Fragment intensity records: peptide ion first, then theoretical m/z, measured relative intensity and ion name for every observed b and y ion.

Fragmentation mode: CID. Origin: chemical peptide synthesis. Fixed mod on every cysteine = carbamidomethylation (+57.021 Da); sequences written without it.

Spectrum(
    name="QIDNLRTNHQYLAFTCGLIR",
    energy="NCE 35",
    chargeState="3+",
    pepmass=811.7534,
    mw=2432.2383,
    peaks=[(288.203, 5, "y2"), (357.177, 3, "b3"), (360.197, 2, "y6^2"), (370.706, 1, "b6^2"), (401.287, 2, "y3"), (433.731, 1, "y7^2"), (458.309, 11, "y4"), (469.250, 2, "y8^2"), (471.220, 2, "b4"), (478.251, 1, "b8^2"), (525.792, 3, "y9^2"), (546.781, 27, "b9^2"), (584.304, 2, "b5"), (607.324, 3, "y10^2"), (610.810, 64, "b10^2"), (618.339, 27, "y5"), (671.353, 6, "y11^2"), (692.342, 31, "b11^2"), (719.387, 56, "y6"), (740.405, 72, "b6"), (748.884, 53, "b12^2"), (784.402, 79, "b13^2"), (796.904, 6, "y13^2"), (841.453, 4, "b7"), (847.428, 4, "y14^2"), (857.937, 20, "b14^2"), (866.455, 75, "y7"), (908.460, 10, "b15^2"), (925.478, 11, "y15^2"), (937.492, 100, "y8"), (955.496, 10, "b8"), (982.020, 7, "y16^2"), (988.476, 7, "b16^2"), (1016.987, 7, "b17^2"), (1039.042, 21, "y17^2"), (1050.576, 58, "y9"), (1073.529, 11, "b18^2"), (1092.554, 12, "b9"), (1096.555, 57, "y18^2"), (1130.071, 14, "b19^2"), (1153.097, 7, "y19^2"), (1213.640, 55, "y10"), (1220.613, 3, "b10"), (1341.698, 8, "y11")]
)

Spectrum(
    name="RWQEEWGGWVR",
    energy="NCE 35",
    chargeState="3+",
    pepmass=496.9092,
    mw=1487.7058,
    peaks=[(175.119, 4, "y1"), (230.637, 4, "y3^2"), (259.148, 7, "y4^2"), (274.187, 14, "y2"), (287.658, 13, "y5^2"), (300.648, 6, "b4^2"), (343.188, 6, "b2"), (365.169, 17, "b5^2"), (380.698, 59, "y6^2"), (445.219, 8, "y7^2"), (458.209, 69, "b6^2"), (460.267, 12, "y3"), (471.246, 14, "b3"), (486.720, 47, "b7^2"), (509.741, 2, "y8^2"), (515.230, 12, "b8^2"), (517.288, 48, "y4"), (574.310, 100, "y5"), (600.289, 12, "b4"), (608.270, 16, "b9^2"), (657.804, 13, "b10^2"), (729.331, 52, "b5"), (760.389, 27, "y6"), (889.432, 1, "y7"), (915.411, 6, "b6"), (972.432, 2, "b7"), (1029.454, 2, "b8")]
)

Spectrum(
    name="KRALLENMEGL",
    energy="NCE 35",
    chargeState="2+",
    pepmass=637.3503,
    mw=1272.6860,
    peaks=[(285.203, 2, "b2"), (318.166, 6, "y3"), (356.240, 2, "b3"), (413.251, 4, "b7^2"), (449.206, 4, "y4"), (469.325, 15, "b4"), (478.771, 10, "b8^2"), (543.292, 100, "b9^2"), (563.249, 28, "y5"), (571.803, 84, "b10^2"), (573.303, 2, "y10^2"), (582.409, 22, "b5"), (692.292, 4, "y6"), (711.451, 30, "b6"), (805.376, 4, "y7"), (825.494, 12, "b7"), (918.460, 2, "y8"), (956.535, 21, "b8"), (989.497, 3, "y9"), (1085.577, 4, "b9"), (1142.599, 2, "b10"), (1145.598, 3, "y10")]
)

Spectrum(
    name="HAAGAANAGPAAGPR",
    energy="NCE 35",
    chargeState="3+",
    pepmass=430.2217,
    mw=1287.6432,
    peaks=[(169.085, 1, "b4^2"), (240.122, 4, "b6^2"), (272.172, 4, "y2"), (284.664, 84, "y6^2"), (297.143, 17, "b7^2"), (313.174, 36, "y7^2"), (329.193, 59, "y3"), (332.662, 96, "b8^2"), (348.693, 13, "y8^2"), (361.172, 100, "b9^2"), (400.230, 19, "y4"), (405.714, 11, "y9^2"), (408.199, 7, "b5"), (409.699, 7, "b10^2"), (445.217, 16, "b11^2"), (471.267, 7, "y5"), (479.236, 11, "b6"), (480.736, 57, "b12^2"), (505.262, 1, "y12^2"), (509.247, 9, "b13^2"), (568.320, 89, "y6"), (593.279, 27, "b7"), (625.342, 51, "y7"), (664.316, 13, "b8"), (696.379, 7, "y8"), (721.338, 30, "b9")]
)